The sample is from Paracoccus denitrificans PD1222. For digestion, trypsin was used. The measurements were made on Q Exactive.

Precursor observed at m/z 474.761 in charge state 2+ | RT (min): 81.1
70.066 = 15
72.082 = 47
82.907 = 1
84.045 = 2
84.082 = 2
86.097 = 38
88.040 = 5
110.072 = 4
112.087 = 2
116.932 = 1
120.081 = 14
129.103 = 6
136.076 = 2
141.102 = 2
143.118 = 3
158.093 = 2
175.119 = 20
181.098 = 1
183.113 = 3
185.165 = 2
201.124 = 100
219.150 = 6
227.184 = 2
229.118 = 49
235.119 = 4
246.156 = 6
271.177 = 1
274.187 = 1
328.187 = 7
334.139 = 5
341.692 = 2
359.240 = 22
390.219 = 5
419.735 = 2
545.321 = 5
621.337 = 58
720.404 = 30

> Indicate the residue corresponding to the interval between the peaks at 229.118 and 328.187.
The gap amounts to 99.069; the matching residue is valine (V) at residue mass 99.068.

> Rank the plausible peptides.
DLVFDALR
Match confidence: 0.98
Also possible: -

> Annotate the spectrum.
imm V (72.082); imm L/I (86.097); a1 (88.040); imm R-NH3 (112.087); imm F (120.081); y1-NH3 (158.093); y1 (175.119); a2 (201.124); b2 (229.118); y2-NH3 (271.177); b3 (328.187); internal FDA (334.139); y3 (359.240); y5 (621.337); y6 (720.404)

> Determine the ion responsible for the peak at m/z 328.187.
m/z 328.187 represents b3, namely the first 3 residues (DLV), charge 1+.

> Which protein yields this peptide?
Fmu (Sun) domain protein (Pden_0594, A1AZL2), residues 47 to 54.